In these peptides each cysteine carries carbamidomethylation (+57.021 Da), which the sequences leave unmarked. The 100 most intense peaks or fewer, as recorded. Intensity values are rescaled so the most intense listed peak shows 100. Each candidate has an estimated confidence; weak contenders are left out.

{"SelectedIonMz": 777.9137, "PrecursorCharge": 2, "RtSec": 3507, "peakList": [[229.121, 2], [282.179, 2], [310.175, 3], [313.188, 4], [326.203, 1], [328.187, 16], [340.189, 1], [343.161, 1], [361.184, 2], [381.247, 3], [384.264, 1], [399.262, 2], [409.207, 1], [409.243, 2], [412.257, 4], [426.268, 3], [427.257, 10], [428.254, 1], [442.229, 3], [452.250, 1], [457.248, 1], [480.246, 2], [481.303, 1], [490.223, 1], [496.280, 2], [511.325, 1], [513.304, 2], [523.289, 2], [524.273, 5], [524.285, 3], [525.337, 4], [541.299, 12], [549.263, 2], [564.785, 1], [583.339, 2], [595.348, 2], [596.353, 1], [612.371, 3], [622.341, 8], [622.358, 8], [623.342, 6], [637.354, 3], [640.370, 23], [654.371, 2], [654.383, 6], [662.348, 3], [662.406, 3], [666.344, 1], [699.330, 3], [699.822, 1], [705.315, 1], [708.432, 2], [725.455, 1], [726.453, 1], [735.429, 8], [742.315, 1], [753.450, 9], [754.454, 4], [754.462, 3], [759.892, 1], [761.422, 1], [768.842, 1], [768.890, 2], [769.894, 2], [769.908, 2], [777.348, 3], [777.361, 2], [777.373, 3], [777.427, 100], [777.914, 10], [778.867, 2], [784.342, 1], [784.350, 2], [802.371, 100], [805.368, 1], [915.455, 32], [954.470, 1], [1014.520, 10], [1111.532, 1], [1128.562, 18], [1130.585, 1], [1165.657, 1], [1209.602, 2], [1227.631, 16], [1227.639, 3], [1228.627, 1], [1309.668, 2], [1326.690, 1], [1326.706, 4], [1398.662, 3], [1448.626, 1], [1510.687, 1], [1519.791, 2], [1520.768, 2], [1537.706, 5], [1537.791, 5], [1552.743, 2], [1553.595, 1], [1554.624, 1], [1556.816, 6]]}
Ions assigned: 361.18 y3; 490.22 y4; 705.32 y6; 802.37 y7; 915.46 y8; 1014.52 y9; 1128.56 y10; 564.79 y10 2+; 1227.63 y11; 1326.71 y12; 229.12 b2; 328.19 b3; 427.26 b4; 541.30 b5; 640.37 b6; 753.45 b7; 784.35 y7-H2O; 1111.53 y10-NH3; 1309.67 y12-NH3; 310.18 b3-H2O; 409.24 b4-H2O; 523.29 b5-H2O; 524.27 b5-NH3; 622.36 b6-H2O; 735.43 b7-H2O; 399.26 a4; 513.30 a5; 612.37 a6; 725.46 a7; 777.91 prec 2+; 313.19 internal-VVN; 412.26 internal-VVVN; 426.27 internal-VNVI; 726.45 a7 13C; 754.45 b7 13C; 1228.63 y11 13C
Candidate peptides:
1. EVVVNVIPNTEGER | 99%
Modifications: none; Molecular formula: C66H111N19O24; Calculated mass: 1553.8049 Da; Precursor mass error: +5.1 ppm; Matched intensity: 58%; Protein: Tail fiber protein (A0A6M4B9N9); Protein positions: 63-76; Observed mass: 1553.813 Da; Residues the ladder does not order: E1-V2, N9-T10, G12-R14

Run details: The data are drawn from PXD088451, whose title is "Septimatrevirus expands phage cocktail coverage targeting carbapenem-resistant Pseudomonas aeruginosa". The digest was prepared with trypsin. Instrument: timsTOF HT.